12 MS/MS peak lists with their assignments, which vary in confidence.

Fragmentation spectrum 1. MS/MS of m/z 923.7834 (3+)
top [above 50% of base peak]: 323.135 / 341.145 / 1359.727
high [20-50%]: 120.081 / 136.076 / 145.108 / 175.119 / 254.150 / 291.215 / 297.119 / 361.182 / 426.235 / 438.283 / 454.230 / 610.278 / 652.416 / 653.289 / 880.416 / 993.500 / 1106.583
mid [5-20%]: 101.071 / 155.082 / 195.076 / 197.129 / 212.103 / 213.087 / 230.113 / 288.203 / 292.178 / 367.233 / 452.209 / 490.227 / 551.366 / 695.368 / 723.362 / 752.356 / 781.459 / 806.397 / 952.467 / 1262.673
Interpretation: unassigned

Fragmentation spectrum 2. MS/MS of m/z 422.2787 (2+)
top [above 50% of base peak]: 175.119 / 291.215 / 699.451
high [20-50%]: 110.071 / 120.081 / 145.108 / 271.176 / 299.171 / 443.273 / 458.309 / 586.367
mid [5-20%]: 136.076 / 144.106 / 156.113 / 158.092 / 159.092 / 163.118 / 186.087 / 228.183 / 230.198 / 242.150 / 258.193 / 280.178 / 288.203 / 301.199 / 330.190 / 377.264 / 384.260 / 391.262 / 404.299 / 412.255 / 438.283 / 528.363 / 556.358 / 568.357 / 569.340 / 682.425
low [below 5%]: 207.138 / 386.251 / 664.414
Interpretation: [+144.1021]-LAGLGLR
Confidence: 55%
Assigned peaks: 175.119 y1 | 586.367 y6 | 145.108 whole tag | 299.171 int. AGLG | 271.176 y2-17 | 458.309 y4 | 158.092 y1-17 | 569.340 y6-17 | 556.358 b5 | 528.363 a5 | 242.150 int. AGL | 258.193 b1 | 230.198 a1 | 288.203 y2 | 386.251 b3

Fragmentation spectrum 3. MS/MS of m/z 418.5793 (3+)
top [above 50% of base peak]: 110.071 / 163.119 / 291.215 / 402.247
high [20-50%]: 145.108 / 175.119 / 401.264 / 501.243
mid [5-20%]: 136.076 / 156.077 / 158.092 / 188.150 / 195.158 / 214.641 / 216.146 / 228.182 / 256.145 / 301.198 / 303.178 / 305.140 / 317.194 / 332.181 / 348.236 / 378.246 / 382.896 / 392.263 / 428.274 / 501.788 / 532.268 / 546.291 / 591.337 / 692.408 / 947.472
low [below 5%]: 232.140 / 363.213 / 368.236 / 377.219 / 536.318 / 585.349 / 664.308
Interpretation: unidentified

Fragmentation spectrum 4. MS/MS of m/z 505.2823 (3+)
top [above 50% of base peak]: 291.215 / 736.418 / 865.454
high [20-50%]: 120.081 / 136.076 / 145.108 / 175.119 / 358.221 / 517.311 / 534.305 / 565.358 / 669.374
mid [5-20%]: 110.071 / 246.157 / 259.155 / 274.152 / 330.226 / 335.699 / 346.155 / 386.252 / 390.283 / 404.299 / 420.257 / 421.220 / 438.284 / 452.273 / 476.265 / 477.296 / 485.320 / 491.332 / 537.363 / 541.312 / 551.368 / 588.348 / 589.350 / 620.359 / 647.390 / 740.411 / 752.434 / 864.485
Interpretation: [+144.1021]-LTFYAVSAPEK[+144.1021]
Confidence: 70%
Assigned peaks: 291.215 y1 | 120.081 Imm-F | 145.108 whole tag | 136.076 Imm-Y | 517.311 y3 | 669.374 b4 | 740.411 b5 | 420.257 y2 | 588.348 y4

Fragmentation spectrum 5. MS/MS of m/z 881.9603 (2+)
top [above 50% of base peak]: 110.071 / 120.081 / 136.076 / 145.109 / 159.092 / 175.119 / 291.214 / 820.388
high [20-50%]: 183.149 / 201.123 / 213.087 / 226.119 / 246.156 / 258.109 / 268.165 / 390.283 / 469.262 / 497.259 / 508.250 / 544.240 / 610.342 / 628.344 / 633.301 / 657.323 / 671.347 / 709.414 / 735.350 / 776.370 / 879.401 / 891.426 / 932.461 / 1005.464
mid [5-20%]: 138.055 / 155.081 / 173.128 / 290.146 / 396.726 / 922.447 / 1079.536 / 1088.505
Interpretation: no peptide assigned

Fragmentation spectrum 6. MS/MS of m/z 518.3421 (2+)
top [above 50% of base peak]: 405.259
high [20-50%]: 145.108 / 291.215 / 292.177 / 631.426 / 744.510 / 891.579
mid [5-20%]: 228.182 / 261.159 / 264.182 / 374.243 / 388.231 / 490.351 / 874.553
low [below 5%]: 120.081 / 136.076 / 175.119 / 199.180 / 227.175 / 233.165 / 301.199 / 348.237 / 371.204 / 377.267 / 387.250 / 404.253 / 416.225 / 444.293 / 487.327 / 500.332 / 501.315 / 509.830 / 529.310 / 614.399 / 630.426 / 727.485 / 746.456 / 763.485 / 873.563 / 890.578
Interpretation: [+144.1021]-FLLGLGK[+144.1021]
Confidence: 45%
Assigned peaks: 405.259 b2 | 631.426 y5 | 292.177 b1 | 145.108 whole tag | 291.215 y1 | 744.510 y6 | 264.182 a1 | 490.351 a3 | 377.267 a2 | 501.315 y4-17 | 199.180 int. LL-28 | 120.081 Imm-F | 227.175 int. LL | 727.485 y6-17 | 500.332 b3-18 | 509.830 precursor-17^2+ | 614.399 y5-17 | 387.250 b2-18 | 348.237 y2 | 444.293 y3-17

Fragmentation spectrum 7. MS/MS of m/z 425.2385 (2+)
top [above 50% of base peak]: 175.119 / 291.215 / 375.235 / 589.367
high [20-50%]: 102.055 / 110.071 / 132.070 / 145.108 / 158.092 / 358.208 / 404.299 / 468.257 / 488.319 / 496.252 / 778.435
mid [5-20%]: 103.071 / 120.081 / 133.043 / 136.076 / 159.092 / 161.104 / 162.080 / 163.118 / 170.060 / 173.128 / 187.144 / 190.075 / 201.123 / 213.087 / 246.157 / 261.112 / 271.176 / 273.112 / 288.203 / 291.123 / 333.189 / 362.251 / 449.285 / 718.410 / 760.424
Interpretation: unidentified

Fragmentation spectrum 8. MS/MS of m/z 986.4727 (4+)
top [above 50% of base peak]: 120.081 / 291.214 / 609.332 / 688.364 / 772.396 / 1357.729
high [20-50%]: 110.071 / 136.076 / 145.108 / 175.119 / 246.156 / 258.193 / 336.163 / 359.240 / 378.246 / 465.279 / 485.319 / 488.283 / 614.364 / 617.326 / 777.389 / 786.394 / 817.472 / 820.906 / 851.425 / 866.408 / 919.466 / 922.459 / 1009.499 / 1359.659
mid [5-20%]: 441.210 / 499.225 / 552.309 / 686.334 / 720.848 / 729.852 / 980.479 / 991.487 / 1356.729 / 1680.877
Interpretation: unassigned

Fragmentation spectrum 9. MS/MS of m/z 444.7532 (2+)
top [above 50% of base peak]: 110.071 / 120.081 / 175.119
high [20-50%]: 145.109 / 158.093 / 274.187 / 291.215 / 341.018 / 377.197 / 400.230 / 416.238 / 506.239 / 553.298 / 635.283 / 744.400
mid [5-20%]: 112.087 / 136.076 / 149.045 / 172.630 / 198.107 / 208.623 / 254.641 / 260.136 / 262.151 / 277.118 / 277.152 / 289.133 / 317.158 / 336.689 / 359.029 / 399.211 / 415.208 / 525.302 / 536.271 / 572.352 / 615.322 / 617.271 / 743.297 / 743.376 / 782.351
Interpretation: [+144.1021]-GDIGQVR
Confidence: 40%
Assigned peaks: 175.119 y1 | 158.093 y1-17 | 274.187 y2 | 145.109 whole tag | 572.352 y5 | 317.158 b2 | 615.322 b5 | 112.087 Imm-R-17

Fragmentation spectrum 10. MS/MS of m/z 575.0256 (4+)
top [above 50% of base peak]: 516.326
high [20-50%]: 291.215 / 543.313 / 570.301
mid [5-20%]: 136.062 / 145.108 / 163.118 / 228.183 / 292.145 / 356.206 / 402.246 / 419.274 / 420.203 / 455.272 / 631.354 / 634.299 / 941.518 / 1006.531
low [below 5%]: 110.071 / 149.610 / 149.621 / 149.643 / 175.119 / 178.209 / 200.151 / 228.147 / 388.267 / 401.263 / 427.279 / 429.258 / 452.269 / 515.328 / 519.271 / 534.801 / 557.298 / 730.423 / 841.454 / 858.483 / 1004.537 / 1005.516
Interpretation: not identified

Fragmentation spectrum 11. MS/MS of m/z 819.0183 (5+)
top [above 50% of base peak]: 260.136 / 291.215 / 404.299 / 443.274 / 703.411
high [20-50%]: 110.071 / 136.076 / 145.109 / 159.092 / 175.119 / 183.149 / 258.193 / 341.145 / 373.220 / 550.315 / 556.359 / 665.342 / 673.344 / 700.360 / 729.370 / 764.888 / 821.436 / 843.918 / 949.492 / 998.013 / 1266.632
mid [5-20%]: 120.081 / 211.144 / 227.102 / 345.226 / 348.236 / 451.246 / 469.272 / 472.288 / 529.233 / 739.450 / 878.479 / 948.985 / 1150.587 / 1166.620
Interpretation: none found

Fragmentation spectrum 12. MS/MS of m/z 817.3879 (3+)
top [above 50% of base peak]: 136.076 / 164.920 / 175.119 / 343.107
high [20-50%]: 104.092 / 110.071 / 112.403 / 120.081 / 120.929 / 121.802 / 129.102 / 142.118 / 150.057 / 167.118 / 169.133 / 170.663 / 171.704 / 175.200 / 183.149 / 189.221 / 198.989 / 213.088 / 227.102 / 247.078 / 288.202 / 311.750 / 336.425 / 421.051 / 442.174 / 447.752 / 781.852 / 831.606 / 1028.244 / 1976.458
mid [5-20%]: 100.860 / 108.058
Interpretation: unassigned

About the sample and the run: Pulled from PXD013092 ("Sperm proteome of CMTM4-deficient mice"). The sample was taken from Mus musculus. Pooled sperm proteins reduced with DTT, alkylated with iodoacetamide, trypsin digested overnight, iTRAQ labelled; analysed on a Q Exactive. Conditions of this sample: material: sperm; itraq mix: Cmtm4 knockout and wild type. Digestion protease: trypsin. Measurements were performed with Q Exactive as the instrument.